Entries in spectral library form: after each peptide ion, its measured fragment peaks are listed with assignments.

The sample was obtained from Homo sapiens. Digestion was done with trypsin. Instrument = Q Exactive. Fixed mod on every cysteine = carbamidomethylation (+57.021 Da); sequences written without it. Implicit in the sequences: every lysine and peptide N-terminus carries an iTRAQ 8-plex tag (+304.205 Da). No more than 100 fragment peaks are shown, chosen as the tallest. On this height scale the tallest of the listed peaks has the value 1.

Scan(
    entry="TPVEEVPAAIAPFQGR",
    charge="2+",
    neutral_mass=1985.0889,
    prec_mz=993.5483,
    mz=[101.071, 110.072, 112.087, 129.102, 136.076, 138.055, 139.087, 141.093, 141.102, 142.032, 143.100, 143.109, 145.100, 145.110, 147.109, 149.117, 155.081, 157.097, 158.081, 158.093, 159.104, 160.088, 161.110, 162.095, 163.111, 169.098, 169.133, 175.119, 188.110, 197.128, 201.183, 203.184, 205.191, 213.087, 215.120, 219.193, 221.195, 223.200, 232.140, 233.132, 240.134, 253.080, 255.086, 257.093, 258.090, 259.093, 276.167, 304.225, 305.209, 326.170, 344.163, 362.229, 362.268, 376.246, 388.246, 390.297, 404.277, 406.256, 418.293, 420.236, 433.268, 434.254, 438.726, 451.317, 455.212, 475.227, 484.793, 485.295, 503.347, 520.311, 546.352, 548.367, 564.398, 604.320, 605.313, 617.393, 675.343, 700.426, 742.916, 831.510, 860.458, 861.481, 876.452, 884.489, 984.547, 1027.568, 1067.542, 1126.630, 1180.615, 1181.631, 1255.669, 1256.688, 1384.712, 1483.789, 1484.841, 1485.814, 1580.857, 1637.845, 1681.881, 1682.864],
    intensity=[0.05, 0.44, 0.04, 0.07, 0.17, 0.09, 0.18, 0.42, 0.17, 0.08, 0.37, 0.09, 0.43, 0.27, 0.41, 0.16, 0.08, 0.09, 0.04, 0.15, 0.19, 0.28, 0.15, 0.34, 0.21, 0.05, 0.21, 0.44, 0.05, 0.11, 1.00, 0.44, 0.24, 0.04, 0.05, 0.42, 0.20, 0.09, 0.05, 0.05, 0.11, 0.09, 0.41, 0.22, 0.04, 0.80, 0.15, 0.14, 0.39, 0.04, 0.05, 0.49, 0.06, 0.05, 0.97, 0.11, 0.26, 0.50, 0.41, 0.15, 0.23, 0.11, 0.18, 0.30, 0.14, 0.09, 0.05, 0.12, 0.09, 0.08, 0.05, 0.05, 0.04, 0.17, 0.04, 0.04, 0.05, 0.04, 0.35, 0.09, 0.14, 0.09, 0.10, 0.08, 0.05, 0.64, 0.15, 0.13, 0.09, 0.10, 0.11, 0.05, 0.08, 0.04, 0.15, 0.08, 0.48, 0.04, 0.16, 0.12],
    ion=["imm(Q)", "", "imm(R-17)", "", "", "", "", "", "", "", "", "", "", "", "", "", "", "", "", "y1-17", "", "", "", "", "", "", "", "y1", "", "", "", "", "", "", "", "", "", "", "y2", "", "", "", "", "", "", "", "", "", "", "", "", "", "", "", "", "", "", "b1", "", "", "", "", "", "", "", "", "", "b2-18", "", "", "", "", "", "y5", "", "", "", "", "", "", "b5", "", "", "", "prec-18^2", "y10", "", "y11", "", "", "y12", "", "y13", "y14", "", "", "y15", "", "", ""]
)
ID confidence: 99%